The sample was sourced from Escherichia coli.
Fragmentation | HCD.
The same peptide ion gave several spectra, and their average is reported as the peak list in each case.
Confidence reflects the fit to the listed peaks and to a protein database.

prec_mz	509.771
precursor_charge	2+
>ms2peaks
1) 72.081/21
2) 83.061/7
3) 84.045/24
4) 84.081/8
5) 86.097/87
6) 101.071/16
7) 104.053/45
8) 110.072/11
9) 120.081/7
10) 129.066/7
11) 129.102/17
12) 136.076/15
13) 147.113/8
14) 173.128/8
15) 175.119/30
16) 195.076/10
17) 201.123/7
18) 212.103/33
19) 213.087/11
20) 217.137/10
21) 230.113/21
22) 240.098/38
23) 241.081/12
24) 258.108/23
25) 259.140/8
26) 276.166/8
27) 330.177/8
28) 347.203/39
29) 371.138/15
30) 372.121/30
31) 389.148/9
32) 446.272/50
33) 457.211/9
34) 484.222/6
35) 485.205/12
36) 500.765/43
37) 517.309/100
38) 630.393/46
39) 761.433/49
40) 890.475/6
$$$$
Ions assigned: y1 175.119 | y2 276.166 | y3 347.203 | y4 446.272 | y5 517.309 | y6 630.393 | y7 761.433 | y8 890.475 | b2 258.108 | b3 389.148 | y2-17 259.140 | y3-17 330.177 | b2-18 240.098 | b2-17 241.081 | b3-18 371.138 | b3-17 372.121 | b4-18 484.222 | b4-17 485.205 | a1 101.071 | a2 230.113 | parent-18^2+ 500.765 | immonium V 72.081 | immonium E-18 84.045 | immonium L/I 86.097 | immonium M 104.053
First choice: QEMLAVATR
Certainty: 0.99
Other possibilities: n/a
Modifications: none; Chemical formula: C42H75N13O14S; Theoretical neutral mass: 1017.5277 Da; Share of listed intensity explained: 82%; Cleavages seen: 8 of 8; Species: Escherichia coli